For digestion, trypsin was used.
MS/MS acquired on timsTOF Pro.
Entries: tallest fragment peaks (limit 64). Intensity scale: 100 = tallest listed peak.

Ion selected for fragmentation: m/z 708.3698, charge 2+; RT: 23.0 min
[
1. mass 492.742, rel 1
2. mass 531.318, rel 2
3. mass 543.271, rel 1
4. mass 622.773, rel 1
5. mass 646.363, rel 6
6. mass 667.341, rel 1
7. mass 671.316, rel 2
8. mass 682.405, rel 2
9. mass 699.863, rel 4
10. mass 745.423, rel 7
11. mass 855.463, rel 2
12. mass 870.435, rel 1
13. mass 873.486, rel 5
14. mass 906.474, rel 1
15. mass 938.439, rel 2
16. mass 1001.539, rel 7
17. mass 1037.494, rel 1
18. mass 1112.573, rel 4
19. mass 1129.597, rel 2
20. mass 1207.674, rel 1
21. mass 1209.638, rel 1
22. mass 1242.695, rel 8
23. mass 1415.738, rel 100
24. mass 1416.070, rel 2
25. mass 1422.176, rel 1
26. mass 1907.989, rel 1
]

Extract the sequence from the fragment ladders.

The precursor's neutral mass is 1414.725 Da, given m/z 708.3698 and charge 2+.

Series: y; read from: C-terminus; start: water plus a proton (19.018):
y(n) 531.318: +512.300 = a stretch of undetermined residues
y(n) 646.363: +115.045 = D
y(n) 745.423: +99.060 = V
y(n) 873.486: +128.063 = Q
y(n) 1001.539: +128.053 = Q
y(n) 1129.597: +128.058 = Q
y(n) 1242.695: +113.098 = L/I
From the last y ion to the intact peptide (MH+): 173.04 = M with the terminal +42.01

Partial sequence: (ac)-MLQQQVD[512.300]. Mass does not tell L from I, so L stands for either.

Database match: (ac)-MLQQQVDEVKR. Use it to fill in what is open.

EVKR weighs 512.307, for the gap of 512.300.
Calculated mass 1414.724 Da; observed 1414.725 Da.

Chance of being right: 0.99
Annotation: y4 = 531.32; y5 = 646.36; b5 = 671.32; precursor-17^2 = 699.86; y6 = 745.42; y7-18 = 855.46; y7 = 873.49; y8 = 1001.54; y9-17 = 1112.57; y9 = 1129.60; y10 = 1242.70; precursor = 1415.74